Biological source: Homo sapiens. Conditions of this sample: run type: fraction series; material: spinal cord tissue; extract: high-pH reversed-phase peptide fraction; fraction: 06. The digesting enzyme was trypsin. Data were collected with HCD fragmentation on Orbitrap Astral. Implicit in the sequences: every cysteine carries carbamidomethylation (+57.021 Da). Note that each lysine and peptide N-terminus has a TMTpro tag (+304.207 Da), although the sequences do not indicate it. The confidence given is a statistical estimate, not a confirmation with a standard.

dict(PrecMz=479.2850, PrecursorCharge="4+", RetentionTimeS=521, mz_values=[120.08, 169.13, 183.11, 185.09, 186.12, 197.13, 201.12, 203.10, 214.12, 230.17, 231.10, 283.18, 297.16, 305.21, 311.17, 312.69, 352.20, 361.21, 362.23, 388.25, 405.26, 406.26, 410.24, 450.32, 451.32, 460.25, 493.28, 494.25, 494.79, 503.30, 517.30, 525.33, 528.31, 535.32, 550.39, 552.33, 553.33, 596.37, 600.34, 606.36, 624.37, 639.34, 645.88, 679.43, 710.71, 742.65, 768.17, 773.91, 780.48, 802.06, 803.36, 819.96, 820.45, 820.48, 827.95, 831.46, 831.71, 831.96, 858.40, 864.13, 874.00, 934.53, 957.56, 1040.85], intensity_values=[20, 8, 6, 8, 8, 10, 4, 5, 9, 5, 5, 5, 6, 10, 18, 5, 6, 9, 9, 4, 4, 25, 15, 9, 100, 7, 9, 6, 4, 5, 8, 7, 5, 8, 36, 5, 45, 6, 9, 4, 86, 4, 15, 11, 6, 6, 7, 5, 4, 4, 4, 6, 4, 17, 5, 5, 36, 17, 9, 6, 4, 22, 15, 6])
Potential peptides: {"TFAPVNVTTEVK": 0.99}
Modifications: only the fixed ones | Bond coverage: 9 of 11 | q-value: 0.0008 | Peptide ends: one end was not made by the enzyme
Annotation: [(120.08, "immonium F"), (169.13, "int PV-CO"), (183.11, "int VT-H2O"), (185.09, "int TT-H2O"), (186.12, "int VN-CO"), (197.13, "int PV"), (201.12, "int VT"), (203.10, "int TT"), (214.12, "int VN"), (231.10, "int TE"), (305.21, "cleaved tag"), (311.17, "int PVN"), (406.26, "b(1)+"), (410.24, "int PVNV"), (451.32, "y(1)+"), (525.33, "a(2)+"), (535.32, "b(2)-H2O+"), (550.39, "y(2)+"), (553.33, "b(2)+"), (596.37, "a(3)+"), (606.36, "b(3)-H2O+"), (624.37, "b(3)+"), (645.88, "y(9)++"), (679.43, "y(3)+"), (780.48, "y(4)+"), (820.48, "b(5)+"), (934.53, "b(6)+"), (957.56, "prec++")]